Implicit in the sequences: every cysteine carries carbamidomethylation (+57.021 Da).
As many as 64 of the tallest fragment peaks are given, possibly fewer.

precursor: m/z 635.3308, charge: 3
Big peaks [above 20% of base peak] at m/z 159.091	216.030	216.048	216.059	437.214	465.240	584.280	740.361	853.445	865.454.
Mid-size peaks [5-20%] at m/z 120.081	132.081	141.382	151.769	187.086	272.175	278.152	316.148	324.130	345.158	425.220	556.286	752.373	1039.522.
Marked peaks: y2 at 278.152, y3 at 425.220, y6 at 740.361, y7 at 853.445, y8 at 1039.522, b3 at 324.130, b4 at 437.214, b5 at 584.280, b7 at 752.373, b8 at 865.454, a5 at 556.286, internal ISD at 316.148, imm(F) at 120.081, imm(W) at 159.091
Candidates:
1) AHDLFPALWISDLFMK: 99%
Modified residues: none
Chemical formula: C92H134N20O22S
Share of listed intensity explained: 62%
Cleavages seen: 9 of 15
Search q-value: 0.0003
From protein: Ribonucleoside-diphosphate reductase (NAMH_0403, B9L868)
Position in protein: 343-358
Observed mass: 1902.971 Da
Stretches of unproven order: A1-D3, P6-A7, S11-L13, M15-K16

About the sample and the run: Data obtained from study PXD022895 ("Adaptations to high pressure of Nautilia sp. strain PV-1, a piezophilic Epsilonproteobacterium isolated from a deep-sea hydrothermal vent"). The material is from Nautilia sp. PV-1. Recorded for this sample: strain: PV-1; material: cells; genome: NZ_CP026530. The sample was digested using trypsin. Spectra from Q Exactive HF.